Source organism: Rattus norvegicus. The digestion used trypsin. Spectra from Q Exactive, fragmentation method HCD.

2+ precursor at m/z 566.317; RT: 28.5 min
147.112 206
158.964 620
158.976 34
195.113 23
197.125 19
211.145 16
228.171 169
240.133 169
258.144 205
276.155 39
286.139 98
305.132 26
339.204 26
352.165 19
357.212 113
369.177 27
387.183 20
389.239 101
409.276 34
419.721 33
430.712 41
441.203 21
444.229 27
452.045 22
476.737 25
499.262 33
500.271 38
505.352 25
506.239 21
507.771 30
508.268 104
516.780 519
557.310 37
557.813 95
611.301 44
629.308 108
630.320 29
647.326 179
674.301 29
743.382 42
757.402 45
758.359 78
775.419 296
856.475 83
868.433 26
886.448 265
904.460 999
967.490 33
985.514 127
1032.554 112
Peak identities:
y1	147.11
b2-NH3	211.15
b2	228.17
y2-H2O	258.14
y2	276.16
b3-H2O	339.20
b3	357.21
internal-EKE-H2O	369.18
internal-EKE	387.18
y3	389.24
y4-H2O	500.27
y8-H2O++	507.77
y8-NH3++	508.27
y8++	516.78
p-H2O++	557.31
y5-H2O	629.31
y5	647.33
y6-H2O	757.40
y6	775.42
b7	856.48
y7-H2O	886.45
y7	904.46
b8	985.51
y8	1032.55
Ranking:
* VKEKEELEK (99%)
Monoisotopic mass: 1130.6183 Da
Intensity explained: 70%
Bonds covered: 7 of 8
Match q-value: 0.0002
Measured neutral mass: 1130.619 Da